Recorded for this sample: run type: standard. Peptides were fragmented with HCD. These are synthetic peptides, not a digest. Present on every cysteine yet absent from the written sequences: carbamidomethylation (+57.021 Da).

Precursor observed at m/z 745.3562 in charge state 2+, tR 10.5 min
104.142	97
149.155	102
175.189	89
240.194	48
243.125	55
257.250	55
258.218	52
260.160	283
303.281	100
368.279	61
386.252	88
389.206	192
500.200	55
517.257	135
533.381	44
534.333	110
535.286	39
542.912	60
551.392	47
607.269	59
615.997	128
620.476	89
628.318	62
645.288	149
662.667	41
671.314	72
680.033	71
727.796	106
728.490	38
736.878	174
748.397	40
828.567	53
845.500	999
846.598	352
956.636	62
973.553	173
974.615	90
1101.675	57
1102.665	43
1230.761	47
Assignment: MQEQQPQSTEKR
Conf.: uncertain
Interpreted peaks: y11-NH3^2+ 671.314; y6 748.397